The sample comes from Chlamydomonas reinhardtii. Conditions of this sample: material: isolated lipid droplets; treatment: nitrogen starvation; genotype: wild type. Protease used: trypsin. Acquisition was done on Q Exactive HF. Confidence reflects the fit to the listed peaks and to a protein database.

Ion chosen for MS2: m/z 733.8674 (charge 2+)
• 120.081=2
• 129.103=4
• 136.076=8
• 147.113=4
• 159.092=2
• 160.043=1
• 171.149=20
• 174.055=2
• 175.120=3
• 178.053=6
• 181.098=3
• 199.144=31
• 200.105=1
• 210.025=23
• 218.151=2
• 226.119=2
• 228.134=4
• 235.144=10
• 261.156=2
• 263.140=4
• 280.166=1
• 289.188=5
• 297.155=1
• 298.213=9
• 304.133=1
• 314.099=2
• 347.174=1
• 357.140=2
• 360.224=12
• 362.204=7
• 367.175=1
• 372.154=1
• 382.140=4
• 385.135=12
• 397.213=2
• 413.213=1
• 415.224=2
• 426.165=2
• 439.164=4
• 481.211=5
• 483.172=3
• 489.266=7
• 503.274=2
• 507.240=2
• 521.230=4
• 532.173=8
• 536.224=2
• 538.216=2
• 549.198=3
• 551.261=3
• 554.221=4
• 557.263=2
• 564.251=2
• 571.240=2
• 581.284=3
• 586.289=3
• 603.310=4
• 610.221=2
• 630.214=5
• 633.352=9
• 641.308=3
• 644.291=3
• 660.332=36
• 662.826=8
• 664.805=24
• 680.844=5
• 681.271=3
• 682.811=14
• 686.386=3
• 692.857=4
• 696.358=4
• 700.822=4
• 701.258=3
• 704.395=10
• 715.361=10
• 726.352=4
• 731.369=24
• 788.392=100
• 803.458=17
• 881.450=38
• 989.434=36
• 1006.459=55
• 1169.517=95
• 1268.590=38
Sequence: VVVYW[+31.9898]GAGNEAAAK
Match probability: 0.90
Calculated monoisotopic mass: 1465.7201 Da
Bonds covered: 12 of 13
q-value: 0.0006
Protein's organism: Chlamydomonas reinhardtii
Measured neutral mass: 1465.720 Da
Order not fixed by the main ion series: none
Matched peaks: y1-H2O at 129.103; Y immonium at 136.076; y1 at 147.113; W immonium at 159.092; a2 at 171.149; b2 at 199.144; y2 at 218.151; internal VY-CO at 235.144; internal VY at 263.140; y3 at 289.188; b3 at 298.213; y4 at 360.224; internal AGNE at 372.154; internal YW[+31.9898] at 382.140; internal YW[+31.9898]G at 439.164; internal VYW[+31.9898] at 481.211; y5 at 489.266; y6-NH3 at 586.289; y6 at 603.310; y7 at 660.332; y8 at 731.369; y9 at 788.392; y10-NH3 at 989.434; y10 at 1006.459; y11 at 1169.517; y12 at 1268.590